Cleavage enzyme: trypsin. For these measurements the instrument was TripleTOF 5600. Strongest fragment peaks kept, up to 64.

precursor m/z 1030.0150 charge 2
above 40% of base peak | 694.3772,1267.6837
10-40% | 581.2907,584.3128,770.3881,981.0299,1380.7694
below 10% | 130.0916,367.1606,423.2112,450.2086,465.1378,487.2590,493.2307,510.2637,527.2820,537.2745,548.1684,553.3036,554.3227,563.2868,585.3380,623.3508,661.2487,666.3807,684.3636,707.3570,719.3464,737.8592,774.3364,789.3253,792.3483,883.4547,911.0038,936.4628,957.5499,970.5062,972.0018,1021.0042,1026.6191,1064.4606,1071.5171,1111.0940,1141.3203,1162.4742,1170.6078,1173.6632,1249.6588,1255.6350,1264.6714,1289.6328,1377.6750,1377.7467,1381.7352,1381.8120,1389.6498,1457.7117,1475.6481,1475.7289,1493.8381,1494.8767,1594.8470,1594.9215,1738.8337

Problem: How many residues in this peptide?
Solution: Number of residues: 18.

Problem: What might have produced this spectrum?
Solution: AS[+79.9663]PETLLPSLSIWPPSQR
Match confidence: 0.99

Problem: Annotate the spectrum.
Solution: y4 at 487.2590, y5 +P at 584.3128, y6 +W at 770.3881, y8 +SI at 970.5062, y10 +SL at 1170.6078, y11 +P at 1267.6837, y12 +L at 1380.7694, y13 +L at 1493.8381, y14 +T at 1594.9215, y16^2+ +PE at 911.0038, b4 at 465.1378, b7 +TLL at 792.3483, b12 at 1289.6328, b13 +W at 1475.7289, y11-18 at 1249.6588, b4-98 at 367.1606, b5-18 at 548.1684, b6-98 at 581.2907, b6-18 at 661.2487, b7-98 at 694.3772, b7-18 at 774.3364, b10-18 at 1071.5171, b13-98 at 1377.7467, b13-18 at 1457.7117, b16-18 at 1738.8337, parent-98^2+ at 981.0299, parent-18^2+ at 1021.0042

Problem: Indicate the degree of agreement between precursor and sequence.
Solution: theoretical_mz=1030.0166; error=-1.6 ppm.

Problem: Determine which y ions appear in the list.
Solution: y4, y5, y6, y8, y10, y11, y12, y13, y14 and y16.

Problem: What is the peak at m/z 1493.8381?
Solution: The peak at m/z 1493.8381 comes from y13, that is, the last 13 residues (LLPSLSIWPPSQR), charge 1+.